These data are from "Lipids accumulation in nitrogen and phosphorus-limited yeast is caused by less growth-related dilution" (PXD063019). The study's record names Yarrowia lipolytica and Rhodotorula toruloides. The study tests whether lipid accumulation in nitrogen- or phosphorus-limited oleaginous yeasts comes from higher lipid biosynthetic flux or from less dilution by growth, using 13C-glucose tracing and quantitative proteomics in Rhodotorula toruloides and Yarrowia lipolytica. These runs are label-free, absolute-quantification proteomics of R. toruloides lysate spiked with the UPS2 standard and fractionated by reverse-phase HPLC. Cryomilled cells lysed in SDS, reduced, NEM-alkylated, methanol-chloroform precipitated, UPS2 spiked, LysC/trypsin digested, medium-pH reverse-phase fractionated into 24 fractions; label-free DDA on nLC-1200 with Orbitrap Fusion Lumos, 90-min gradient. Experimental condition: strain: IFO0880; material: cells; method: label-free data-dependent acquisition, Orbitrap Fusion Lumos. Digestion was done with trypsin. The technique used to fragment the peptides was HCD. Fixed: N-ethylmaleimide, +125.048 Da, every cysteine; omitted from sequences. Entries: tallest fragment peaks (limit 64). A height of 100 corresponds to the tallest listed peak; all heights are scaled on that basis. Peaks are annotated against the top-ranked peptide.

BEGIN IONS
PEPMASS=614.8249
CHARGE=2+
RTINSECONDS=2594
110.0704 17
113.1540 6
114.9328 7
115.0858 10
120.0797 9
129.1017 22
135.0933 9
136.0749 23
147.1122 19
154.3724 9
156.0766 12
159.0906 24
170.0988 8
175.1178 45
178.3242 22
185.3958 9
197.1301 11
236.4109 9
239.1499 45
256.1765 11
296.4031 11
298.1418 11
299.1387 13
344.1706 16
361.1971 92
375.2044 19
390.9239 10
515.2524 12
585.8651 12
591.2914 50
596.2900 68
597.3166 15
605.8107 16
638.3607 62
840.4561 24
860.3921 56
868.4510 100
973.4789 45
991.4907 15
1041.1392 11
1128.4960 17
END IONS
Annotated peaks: y_1 (175.1178), y_2 (361.1971), y_4 (591.2914), y_7 (860.3921), y_8 (973.4789), b_2 (256.1765), b_6 (638.3607), b_8 (868.4510), y_2-NH3 (344.1706), b_2-NH3 (239.1499), a_8 (840.4561), parent-H2O^2+ (605.8107), immonium W (159.0906)
Hits: {"VRLPGDTEWR": 0.99}
Elemental formula: C54H85N17O16 | Calculated monoisotopic mass: 1227.6360 Da | Precursor error: -0.6 ppm | Share of listed intensity explained: 59% | Cleavages seen: 5 of 9 | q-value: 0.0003 | Observed mass: 1227.635 Da